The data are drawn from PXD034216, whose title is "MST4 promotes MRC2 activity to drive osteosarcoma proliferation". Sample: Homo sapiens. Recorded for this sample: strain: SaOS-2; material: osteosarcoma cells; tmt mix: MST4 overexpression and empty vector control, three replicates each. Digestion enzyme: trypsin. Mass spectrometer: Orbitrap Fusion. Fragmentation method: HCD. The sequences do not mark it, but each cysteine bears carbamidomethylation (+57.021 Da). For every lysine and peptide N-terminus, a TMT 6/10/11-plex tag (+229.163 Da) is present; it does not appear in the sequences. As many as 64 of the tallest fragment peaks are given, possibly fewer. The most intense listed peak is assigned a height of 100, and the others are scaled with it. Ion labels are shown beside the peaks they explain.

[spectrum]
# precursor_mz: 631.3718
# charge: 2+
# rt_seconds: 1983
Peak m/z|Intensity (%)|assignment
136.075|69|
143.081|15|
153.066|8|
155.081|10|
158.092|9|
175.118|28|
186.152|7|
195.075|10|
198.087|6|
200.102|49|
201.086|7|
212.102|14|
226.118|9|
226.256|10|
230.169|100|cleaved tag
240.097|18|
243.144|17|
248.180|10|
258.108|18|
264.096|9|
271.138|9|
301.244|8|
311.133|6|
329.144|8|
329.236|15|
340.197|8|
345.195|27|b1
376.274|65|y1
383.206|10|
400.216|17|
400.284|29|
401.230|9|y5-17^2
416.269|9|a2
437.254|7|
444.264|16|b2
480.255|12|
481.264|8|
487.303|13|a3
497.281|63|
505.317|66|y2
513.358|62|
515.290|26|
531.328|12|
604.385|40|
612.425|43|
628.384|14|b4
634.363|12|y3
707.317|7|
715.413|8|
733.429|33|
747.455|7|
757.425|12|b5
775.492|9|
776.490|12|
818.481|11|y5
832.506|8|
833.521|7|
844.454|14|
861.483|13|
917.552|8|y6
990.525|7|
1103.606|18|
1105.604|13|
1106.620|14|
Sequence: DVAIEEK
Conf.: confident
PTMs: only the fixed ones
Calculated monoisotopic mass: 1260.7331 Da
Error: -3.2 ppm
Protein match: Sperm-associated antigen 5 (SPAG5, Q96R06)
Protein's organism: Homo sapiens
Observed mass: 1260.729 Da
Stretches of unproven order: A3-I4